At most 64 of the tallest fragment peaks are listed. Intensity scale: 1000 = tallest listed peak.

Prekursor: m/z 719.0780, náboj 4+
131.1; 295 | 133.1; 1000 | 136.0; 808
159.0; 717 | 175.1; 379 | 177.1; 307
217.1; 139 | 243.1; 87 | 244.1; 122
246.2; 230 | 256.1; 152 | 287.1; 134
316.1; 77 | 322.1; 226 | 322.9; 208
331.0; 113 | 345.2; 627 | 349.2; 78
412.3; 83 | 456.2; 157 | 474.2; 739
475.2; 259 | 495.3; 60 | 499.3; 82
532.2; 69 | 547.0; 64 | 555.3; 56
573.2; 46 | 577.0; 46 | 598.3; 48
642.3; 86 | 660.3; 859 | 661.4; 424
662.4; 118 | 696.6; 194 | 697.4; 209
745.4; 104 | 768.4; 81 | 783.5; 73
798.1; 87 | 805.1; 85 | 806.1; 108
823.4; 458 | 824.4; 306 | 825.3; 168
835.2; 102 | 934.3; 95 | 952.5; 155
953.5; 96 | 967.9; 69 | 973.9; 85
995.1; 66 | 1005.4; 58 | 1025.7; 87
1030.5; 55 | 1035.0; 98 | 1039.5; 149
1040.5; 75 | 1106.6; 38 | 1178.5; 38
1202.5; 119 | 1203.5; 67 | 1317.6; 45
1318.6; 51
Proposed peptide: GTDQDTGIQLEKVFDYSEYWEVAR + an aluminium ion in place of three protons (+23.958 Da) (site open)
Match probability: 90%
Neutral mass: 2872.283 Da
Peak annotations: y5 at 660.3; immonium Y at 136.0; y4 at 474.2; y3 at 345.2; y6 at 823.4; y5+i at 661.4; y1 at 175.1; y6+i at 824.4; a2 at 131.1; y4+i at 475.2; y2 at 246.2; y4-H2O at 456.2; y7 at 952.5; b3-H2O at 256.1; y8 at 1039.5; y9 at 1202.5; y7+i at 953.5; y7-H2O at 934.3; b6 at 642.3; y6(2+) at 412.3; y8+i at 1040.5; y9+i at 1203.5; y10 at 1317.6

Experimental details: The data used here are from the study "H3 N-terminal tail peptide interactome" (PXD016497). Origin (species): Xenopus laevis. Sample conditions: material: egg extract; extract: biotinylated H3.3 N-terminal tail peptide pull-down, streptavidin beads. The peptides come from proteins digested with trypsin. Instrument: Orbitrap Fusion; fragmentation: HCD. Expect fragment mass errors of up to 0.5 m/z.